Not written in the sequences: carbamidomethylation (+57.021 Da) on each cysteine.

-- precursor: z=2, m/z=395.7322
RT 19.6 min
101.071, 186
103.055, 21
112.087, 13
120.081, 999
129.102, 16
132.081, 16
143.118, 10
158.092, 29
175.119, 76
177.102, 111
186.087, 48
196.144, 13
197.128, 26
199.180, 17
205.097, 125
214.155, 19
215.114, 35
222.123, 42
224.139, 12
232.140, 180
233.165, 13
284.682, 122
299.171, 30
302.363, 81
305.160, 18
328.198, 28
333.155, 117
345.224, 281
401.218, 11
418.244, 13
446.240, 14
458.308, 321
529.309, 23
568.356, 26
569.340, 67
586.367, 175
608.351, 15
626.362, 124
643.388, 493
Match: FGQIIGR
Estimated probability: 99%
Error: +0.2 ppm
Matched intensity: 88%
Bonds covered: 6 of 6
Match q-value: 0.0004
Order not fixed by the main ion series: none
Peak identities: immonium F 120.081, y6 643.388, y4 458.308, y3 345.224, immonium Q 101.071, y2 232.140, y5 586.367, b2 205.097, y6-NH3 626.362, b3 333.155, a2 177.102, y1 175.119, y5-NH3 569.340, internal GQ 186.087, y2-NH3 215.114, internal GQI 299.171, y1-NH3 158.092, y3-NH3 328.198, a3 305.160, b4 446.240, a4 418.244, immonium R-NH3 112.087

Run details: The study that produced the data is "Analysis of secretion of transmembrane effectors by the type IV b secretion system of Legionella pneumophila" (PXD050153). Source organism: Legionella pneumophila. enzyme=trypsin. Note that the data were acquired on Q Exactive with HCD fragmentation.